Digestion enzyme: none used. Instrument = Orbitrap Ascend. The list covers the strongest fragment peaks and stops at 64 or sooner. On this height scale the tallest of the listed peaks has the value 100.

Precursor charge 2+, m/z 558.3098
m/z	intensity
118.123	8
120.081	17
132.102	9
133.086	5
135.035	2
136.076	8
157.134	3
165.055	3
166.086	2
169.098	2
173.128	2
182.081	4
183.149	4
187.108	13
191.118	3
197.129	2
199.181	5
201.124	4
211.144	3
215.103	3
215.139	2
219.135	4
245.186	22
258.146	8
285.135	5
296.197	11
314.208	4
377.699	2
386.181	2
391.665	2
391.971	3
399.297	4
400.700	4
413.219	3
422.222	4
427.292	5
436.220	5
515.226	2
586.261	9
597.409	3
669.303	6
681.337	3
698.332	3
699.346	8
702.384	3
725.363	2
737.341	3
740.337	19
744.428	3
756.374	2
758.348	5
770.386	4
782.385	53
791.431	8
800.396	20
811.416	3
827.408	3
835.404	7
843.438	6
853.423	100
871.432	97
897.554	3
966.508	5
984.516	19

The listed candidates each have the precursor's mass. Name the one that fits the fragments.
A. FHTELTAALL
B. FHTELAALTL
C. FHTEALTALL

FHTEALTALL, option C. Matching the b and y ions to the spectrum gives 10 for A, 7 for B and 12 for C.

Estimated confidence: almost certain, 99%
Peak labels: 132.102 [y1 +L] | 245.186 [y2 +L] | 285.135 [b2 +FH] | 386.181 [b3 +T] | 515.226 [b4 +E] | 586.261 [b5 +A] | 699.346 [b6 +L] | 800.396 [b7 +T] | 400.700 [b7(2+)] | 871.432 [b8 +A] | 436.220 [b8(2+)] | 984.516 [b9 +L] | 681.337 [b6-H2O] | 782.385 [b7-H2O] | 853.423 [b8-H2O] | 966.508 [b9-H2O] | 843.438 [a8] | 197.129 [int(LT-H2O)] | 215.139 [int(LT)] | 120.081 [F immonium]